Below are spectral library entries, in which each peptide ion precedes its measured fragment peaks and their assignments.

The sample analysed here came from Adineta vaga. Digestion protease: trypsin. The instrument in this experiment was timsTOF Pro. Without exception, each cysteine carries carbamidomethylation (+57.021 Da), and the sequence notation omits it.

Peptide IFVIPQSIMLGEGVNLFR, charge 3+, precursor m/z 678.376
226.123 6
233.172 5
261.159 10 b2
267.096 5
276.172 6
295.141 13
312.156 8
314.149 8
330.168 5
341.221 5
360.230 15 b3
361.226 11
375.233 7
380.221 6
393.237 7
402.187 6
408.225 6
417.729 6 y7(2+)
435.274 7 y3
442.252 8
445.249 10 SIML internal
473.314 21 b4
503.279 8
505.256 5
507.293 6
511.328 5
545.346 8
549.315 24 y4
554.271 6
558.279 5
616.374 7
617.305 7
619.683 5
620.383 6
648.384 8 y5
652.355 5
662.286 6
671.849 6
672.371 5 prec-18(3+)
705.407 65 y6
715.446 17
717.333 6
747.464 5
767.447 19 b7-18
768.437 7 b7-17
772.904 8
785.460 20 b7
834.449 13 y7
862.513 13
863.517 14
873.465 11 y8-18
874.425 6
874.448 6 y8-17
891.469 100 y8
892.494 8
895.586 8
896.599 12
898.539 19 b8
899.531 6
899.555 13
916.497 8
1004.550 36 y9
1029.589 14 b9
1135.601 14 y10
Match confidence: near certain, 99%

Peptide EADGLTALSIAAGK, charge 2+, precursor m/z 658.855
228.136 7
233.165 6
244.091 7 ADG internal
272.169 17
275.169 11 y3
285.161 9
316.117 9 b3
327.202 9
346.210 23 y4
347.209 6
355.127 22 b4-18
356.202 6
369.179 9
373.138 12 b4
408.194 7
419.239 12
440.216 10
458.228 29
468.209 8 b5-18
472.319 8
486.231 7
487.223 9
509.205 6
520.270 8
520.772 8
546.328 42 y6
551.248 21
569.259 10 b6-18
570.263 11
587.260 6 b6
601.331 37
619.320 9
622.284 11
629.377 23
640.297 8 b7-18
640.850 20
642.431 25
649.858 15 prec-18(2+)
650.845 6
651.363 6
686.396 43
715.374 25
730.448 54 y8
753.372 6 b8-18
757.460 20
798.429 6
814.461 23 y9-17
831.496 100 y9
862.444 19
885.514 18
886.522 25
919.463 58
929.484 47
944.589 12 y10
990.504 52
1001.600 11 y11
1002.604 11 y11 isotope
1014.562 19
1030.074 6
1040.514 6
1057.542 40
1089.569 13
1090.576 17
1116.619 16 y12
Match confidence: near certain, 99%